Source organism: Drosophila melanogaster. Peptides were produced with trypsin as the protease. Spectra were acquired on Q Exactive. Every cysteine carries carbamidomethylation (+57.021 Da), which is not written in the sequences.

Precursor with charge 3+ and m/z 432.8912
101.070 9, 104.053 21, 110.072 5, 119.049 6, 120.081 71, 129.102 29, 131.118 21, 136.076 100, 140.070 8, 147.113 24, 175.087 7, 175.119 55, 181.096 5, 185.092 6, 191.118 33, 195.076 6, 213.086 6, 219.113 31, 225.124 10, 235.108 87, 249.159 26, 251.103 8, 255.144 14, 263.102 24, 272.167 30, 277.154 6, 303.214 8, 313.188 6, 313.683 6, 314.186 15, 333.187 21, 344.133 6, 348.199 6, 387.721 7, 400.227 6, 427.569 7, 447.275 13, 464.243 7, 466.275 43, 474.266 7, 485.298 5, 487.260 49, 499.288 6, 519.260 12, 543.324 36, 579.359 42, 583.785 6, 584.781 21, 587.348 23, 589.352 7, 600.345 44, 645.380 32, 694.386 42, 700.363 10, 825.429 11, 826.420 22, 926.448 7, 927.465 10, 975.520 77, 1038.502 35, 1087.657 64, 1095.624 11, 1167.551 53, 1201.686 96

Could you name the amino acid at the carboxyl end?
R, arginine.

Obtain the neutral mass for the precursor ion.
Subtract 1.00728 from the m/z and multiply the result by 3: 1295.652 Da.

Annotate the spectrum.
175.119 -> y1 | 303.214 -> y2 | 466.275 -> y3 | 579.359 -> y4 | 694.386 -> y5 | 825.429 -> y6 | 519.260 -> y8-H2O++ | 225.124 -> b2-NH3 | 101.070 -> imm(Q) | 104.053 -> imm(M) | 136.076 -> imm(Y)

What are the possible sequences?
LQETMDIYKR, very high, 99%

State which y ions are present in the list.
y1, y2, y3, y4, y5 and y6.

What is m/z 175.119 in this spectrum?
The peak at m/z 175.119 is assigned to y1, which represents the last residue (R), charge 1+.

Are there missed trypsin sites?
1; cleavage was missed after K9.